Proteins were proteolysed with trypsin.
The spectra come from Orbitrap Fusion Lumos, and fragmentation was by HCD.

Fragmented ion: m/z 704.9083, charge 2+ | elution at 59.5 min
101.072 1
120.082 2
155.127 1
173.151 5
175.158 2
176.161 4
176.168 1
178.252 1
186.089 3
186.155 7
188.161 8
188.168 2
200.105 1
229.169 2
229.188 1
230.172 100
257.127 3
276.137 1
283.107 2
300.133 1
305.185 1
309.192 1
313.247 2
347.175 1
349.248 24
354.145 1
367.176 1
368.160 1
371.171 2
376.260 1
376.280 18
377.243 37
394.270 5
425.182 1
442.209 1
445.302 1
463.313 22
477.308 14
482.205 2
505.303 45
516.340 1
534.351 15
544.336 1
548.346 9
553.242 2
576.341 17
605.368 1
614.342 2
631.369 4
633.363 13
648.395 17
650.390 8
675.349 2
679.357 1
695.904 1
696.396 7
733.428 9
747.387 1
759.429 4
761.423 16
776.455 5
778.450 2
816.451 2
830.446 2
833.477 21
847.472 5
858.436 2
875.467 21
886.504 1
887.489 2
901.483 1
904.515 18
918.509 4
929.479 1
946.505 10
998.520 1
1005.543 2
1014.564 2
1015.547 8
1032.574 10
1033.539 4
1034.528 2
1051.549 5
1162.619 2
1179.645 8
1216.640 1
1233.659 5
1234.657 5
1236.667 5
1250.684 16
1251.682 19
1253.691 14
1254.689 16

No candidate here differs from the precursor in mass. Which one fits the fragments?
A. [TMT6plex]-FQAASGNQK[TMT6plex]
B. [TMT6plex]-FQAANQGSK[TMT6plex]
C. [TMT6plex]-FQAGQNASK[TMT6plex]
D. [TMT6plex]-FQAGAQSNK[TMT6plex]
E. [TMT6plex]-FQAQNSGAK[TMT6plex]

Option: C; peptide: [TMT6plex]-FQAGQNASK[TMT6plex]. The b and y ions that match come to 8 for A, 12 for B, 16 for C, 10 for D and 8 for E.

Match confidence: high
Fragment matches:
- 376.280: y1 +K[TMT6plex]
- 463.313: y2 +S
- 534.351: y3 +A
- 648.395: y4 +N
- 776.455: y5 +Q
- 833.477: y6 +G
- 904.515: y7 +A
- 1032.574: y8 +Q
- 377.243: b1 +[TMT6plex]-F
- 505.303: b2 +Q
- 576.341: b3 +A
- 633.363: b4 +G
- 761.423: b5 +Q
- 875.467: b6 +N
- 946.505: b7 +A
- 1033.539: b8 +S
- 445.302: y2-H2O
- 516.340: y3-H2O
- 631.369: y4-NH3
- 759.429: y5-NH3
- 816.451: y6-NH3
- 886.504: y7-H2O
- 887.489: y7-NH3
- 1014.564: y8-H2O
- 1015.547: y8-NH3
- 858.436: b6-NH3
- 929.479: b7-NH3
- 349.248: a1
- 477.308: a2
- 548.346: a3
- 605.368: a4
- 733.428: a5
- 847.472: a6
- 918.509: a7
- 1005.543: a8
- 695.904: prec-H2O²⁺
- 696.396: prec-NH3²⁺
- 186.089: internal GQ
- 200.105: internal QA
- 257.127: internal QAG
- 300.133: internal GQN
- 371.171: internal AGQN
- 101.072: imm(Q)
- 120.082: imm(F)
- 230.172: intact tag